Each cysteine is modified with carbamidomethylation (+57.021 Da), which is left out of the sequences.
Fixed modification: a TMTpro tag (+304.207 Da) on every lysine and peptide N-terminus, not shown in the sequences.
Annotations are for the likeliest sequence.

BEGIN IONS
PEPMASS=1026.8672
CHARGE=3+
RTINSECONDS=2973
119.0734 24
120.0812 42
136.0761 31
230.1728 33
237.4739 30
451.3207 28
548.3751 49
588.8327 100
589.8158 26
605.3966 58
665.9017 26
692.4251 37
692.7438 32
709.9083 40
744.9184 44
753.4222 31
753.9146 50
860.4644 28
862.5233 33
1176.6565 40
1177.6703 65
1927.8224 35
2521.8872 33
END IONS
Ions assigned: 451.3207 is y_1 +K | 548.3751 is y_2 +P | 605.3966 is y_3 +G | 692.4251 is y_4 +S | 1176.6565 is b_8 | 588.8327 is b_8(2+) | 753.4222 is b_11(2+) +IES | 136.0761 is Imm-Y
Candidates:
1. RSVVDSLDIESMTIEDEYSGPK (good, 90%)
PTMs: only the fixed ones
Formula: C120[13C]14H218N28[15N]4O47S
Theoretical neutral mass: 3077.5724 Da
Share of listed intensity explained: 41%
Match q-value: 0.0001
Organism: Mus musculus
Observed mass: 3077.580 Da
Residues the ladder does not order: R1-D8, I9-S11, M12-Y18

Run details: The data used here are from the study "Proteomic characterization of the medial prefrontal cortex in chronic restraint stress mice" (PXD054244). Origin (species): Mus musculus. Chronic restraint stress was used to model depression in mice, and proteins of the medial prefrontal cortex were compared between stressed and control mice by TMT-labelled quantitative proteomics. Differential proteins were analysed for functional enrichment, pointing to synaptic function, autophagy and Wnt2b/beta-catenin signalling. Conditions of this sample: material: medial prefrontal cortex. Protease for the digest: trypsin. Analysis was carried out on Orbitrap Fusion Lumos.